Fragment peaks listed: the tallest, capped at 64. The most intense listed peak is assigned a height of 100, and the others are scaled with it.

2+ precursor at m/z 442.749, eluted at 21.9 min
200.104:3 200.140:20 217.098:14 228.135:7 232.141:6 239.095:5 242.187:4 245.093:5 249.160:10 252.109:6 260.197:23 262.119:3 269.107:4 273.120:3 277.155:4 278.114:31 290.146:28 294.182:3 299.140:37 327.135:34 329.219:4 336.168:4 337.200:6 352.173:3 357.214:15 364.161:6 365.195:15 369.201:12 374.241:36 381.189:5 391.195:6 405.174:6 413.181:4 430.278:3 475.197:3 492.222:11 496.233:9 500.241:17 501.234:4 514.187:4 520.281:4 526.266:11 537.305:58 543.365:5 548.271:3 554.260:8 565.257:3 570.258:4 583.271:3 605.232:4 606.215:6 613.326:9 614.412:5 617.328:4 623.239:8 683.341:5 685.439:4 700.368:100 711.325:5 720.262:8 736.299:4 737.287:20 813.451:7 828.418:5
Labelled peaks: 260.197: y(2)+ | 374.241: y(3)+ | 537.305: y(4)+ | 700.368: y(5)+ | 813.451: y(6)+ | 242.187: y(2)-H2O+ | 357.214: y(3)-NH3+ | 520.281: y(4)-NH3+ | 683.341: y(5)-NH3+ | 554.260: int. LYYN
Possible peptides:
1. ALYYNIK [99%]
Mods: none
Formula: C43H65N9O11
Calculated mass: 883.4804 Da
Explained intensity: 36%
Bonds covered: 5 of 6
Order not fixed by the main ion series: I6-K7

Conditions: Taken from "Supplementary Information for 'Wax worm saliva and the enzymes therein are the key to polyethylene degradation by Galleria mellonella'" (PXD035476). Sampled organism(s): Galleria mellonella. Conditions of this sample: material: saliva; time: larva; medium: beeswax. Cleavage enzyme: trypsin. MS/MS acquired on Q Exactive HF.